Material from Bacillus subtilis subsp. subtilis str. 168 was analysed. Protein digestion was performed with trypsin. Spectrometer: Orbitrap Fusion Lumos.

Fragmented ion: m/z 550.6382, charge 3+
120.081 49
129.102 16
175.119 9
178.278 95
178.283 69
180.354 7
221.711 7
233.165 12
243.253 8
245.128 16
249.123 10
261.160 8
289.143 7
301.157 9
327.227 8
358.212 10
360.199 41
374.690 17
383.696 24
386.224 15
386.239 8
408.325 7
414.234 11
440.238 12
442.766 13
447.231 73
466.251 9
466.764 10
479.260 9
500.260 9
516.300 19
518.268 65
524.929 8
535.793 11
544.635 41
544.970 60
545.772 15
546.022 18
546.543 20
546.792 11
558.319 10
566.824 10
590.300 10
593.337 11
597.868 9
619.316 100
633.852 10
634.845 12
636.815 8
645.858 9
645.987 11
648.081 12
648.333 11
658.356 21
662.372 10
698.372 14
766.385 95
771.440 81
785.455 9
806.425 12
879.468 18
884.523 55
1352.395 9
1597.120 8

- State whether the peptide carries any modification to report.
  No reportable modification.

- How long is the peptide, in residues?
  16 residues long.

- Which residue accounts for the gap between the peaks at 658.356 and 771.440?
  Measured gap 113.084 versus residue mass 113.084: a match to leucine or isoleucine (L/I).

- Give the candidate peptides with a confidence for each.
  ADKVPFIIFTASGGAR, probability 0.99

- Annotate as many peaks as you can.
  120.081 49 imm F
129.102 16 unassigned
175.119 9 y1
178.278 95 unassigned
178.283 69 unassigned
180.354 7 unassigned
221.711 7 unassigned
233.165 12 FI-CO internal
243.253 8 unassigned
245.128 16 PF internal
249.123 10 FT internal
261.160 8 FI internal
289.143 7 unassigned
301.157 9 y7-H2O++
327.227 8 unassigned
358.212 10 PFI internal
360.199 41 y4
374.690 17 y8-H2O++
383.696 24 y8++
386.224 15 b7++
386.239 8 a4
408.325 7 unassigned
414.234 11 b4
440.238 12 y9++
442.766 13 b8++
447.231 73 y5
466.251 9 unassigned
466.764 10 unassigned
479.260 9 unassigned
500.260 9 y6-H2O
516.300 19 b9++
518.268 65 y6
524.929 8 unassigned
535.793 11 unassigned
544.635 41 prec-H2O+++
544.970 60 prec-H2O+++ isotope
545.772 15 unassigned
546.022 18 unassigned
546.543 20 unassigned
546.792 11 unassigned
558.319 10 unassigned
566.824 10 b10++
590.300 10 unassigned
593.337 11 b11-H2O++
597.868 9 unassigned
619.316 100 y7
633.852 10 unassigned
634.845 12 unassigned
636.815 8 unassigned
645.858 9 b12++
645.987 11 unassigned
648.081 12 unassigned
648.333 11 unassigned
658.356 21 b6
662.372 10 unassigned
698.372 14 unassigned
766.385 95 y8
771.440 81 b7
785.455 9 unassigned
806.425 12 unassigned
879.468 18 y9
884.523 55 b8
1352.395 9 unassigned
1597.120 8 unassigned

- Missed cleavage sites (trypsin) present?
  After K3; 1 in total.

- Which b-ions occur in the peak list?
  b4, b6, b7, b8, b9, b10 and b12.

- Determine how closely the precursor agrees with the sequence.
  Using the theoretical m/z of 550.6385, one obtains an error of -0.6 ppm.